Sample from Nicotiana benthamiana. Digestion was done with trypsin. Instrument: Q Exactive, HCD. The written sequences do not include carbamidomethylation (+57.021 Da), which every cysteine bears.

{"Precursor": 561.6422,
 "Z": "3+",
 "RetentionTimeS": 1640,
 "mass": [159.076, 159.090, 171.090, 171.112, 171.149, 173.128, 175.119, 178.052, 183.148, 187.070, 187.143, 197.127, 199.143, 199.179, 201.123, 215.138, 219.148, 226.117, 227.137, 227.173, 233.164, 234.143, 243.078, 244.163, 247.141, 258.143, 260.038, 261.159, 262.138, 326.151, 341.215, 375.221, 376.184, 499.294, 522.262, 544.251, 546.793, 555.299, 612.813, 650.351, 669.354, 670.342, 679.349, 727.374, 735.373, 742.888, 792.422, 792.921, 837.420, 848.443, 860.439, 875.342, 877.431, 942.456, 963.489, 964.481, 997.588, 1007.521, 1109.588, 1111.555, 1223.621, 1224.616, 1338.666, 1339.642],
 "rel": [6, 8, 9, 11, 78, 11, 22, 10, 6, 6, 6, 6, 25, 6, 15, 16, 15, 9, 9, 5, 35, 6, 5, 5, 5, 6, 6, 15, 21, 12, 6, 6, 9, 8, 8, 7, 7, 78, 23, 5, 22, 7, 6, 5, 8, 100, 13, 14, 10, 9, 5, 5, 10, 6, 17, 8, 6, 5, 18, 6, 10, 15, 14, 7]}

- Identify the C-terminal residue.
  Lysine, symbol K.

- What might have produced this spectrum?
  VVFLDPERPSPALDK (0.99)

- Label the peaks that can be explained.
  262.138 (y2), 375.221 (y3), 1109.588 (y10), 555.299 (y10++), 1224.616 (y11), 612.813 (y11++), 669.354 (y12++), 742.888 (y13++), 792.422 (y14++), 199.143 (b2), 171.149 (a2), 219.148 (int. VF-CO), 233.164 (int. FL-CO), 247.141 (int. VF), 261.159 (int. FL), 376.184 (int. FLD), 792.921 (y14++ isotope)

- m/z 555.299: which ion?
  m/z 555.299 is identified as y10++, representing the last 10 residues (PERPSPALDK), charge 2+.